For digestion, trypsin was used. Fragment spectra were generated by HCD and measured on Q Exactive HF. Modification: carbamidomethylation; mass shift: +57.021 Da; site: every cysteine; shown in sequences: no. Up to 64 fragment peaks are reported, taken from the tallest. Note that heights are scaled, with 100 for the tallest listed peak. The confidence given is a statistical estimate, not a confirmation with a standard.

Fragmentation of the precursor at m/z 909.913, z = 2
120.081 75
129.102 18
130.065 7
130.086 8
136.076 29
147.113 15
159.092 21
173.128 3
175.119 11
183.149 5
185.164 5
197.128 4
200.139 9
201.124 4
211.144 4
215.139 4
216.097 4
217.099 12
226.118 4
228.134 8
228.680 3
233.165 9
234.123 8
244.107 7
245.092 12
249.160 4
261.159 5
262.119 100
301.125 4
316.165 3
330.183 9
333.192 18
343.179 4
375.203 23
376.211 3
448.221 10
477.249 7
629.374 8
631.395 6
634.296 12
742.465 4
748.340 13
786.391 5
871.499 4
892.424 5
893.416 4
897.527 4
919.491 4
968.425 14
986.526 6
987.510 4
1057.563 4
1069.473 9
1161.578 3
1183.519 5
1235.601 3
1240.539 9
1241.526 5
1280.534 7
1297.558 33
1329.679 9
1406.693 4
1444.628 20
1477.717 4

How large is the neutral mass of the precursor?
In daltons, 1817.811, from (m/z − 1.00728) × 2.

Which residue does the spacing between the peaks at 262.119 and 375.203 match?
Difference 113.084, in line with leucine or isoleucine (L/I) (residue mass 113.084).

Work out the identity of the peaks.
y1 +K 147.113, y2 +W 333.192, y3 +D 448.221, y4 +W 634.296, y5 +N 748.340, y7 +GY 968.425, y8 +T 1069.473, y9 +N 1183.519, y10 +G 1240.539, y11 +G 1297.558, y12 +F 1444.628, b2 +FN 262.119, b3 +L 375.203, y1-H2O 129.102, y1-NH3 130.086, y2-NH3 316.165, y11-NH3 1280.534, b2-H2O 244.107, b2-NH3 245.092, a2 234.123, internal-NL-CO 200.139, internal-NT 216.097, internal-NL 228.134, internal-LF-CO 233.165, internal-LF 261.159, imm(F) 120.081, imm(Y) 136.076, imm(W) 159.092

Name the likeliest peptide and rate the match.
FNLFGGNTGYNWDWK, probability 99%

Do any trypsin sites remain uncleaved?
It has none.

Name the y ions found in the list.
y1, y2, y3, y4, y5, y7, y8, y9, y10, y11 and y12.

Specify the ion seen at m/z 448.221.
m/z 448.221 = y3; the last 3 residues (DWK), charge 1+.

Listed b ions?
b2 and b3.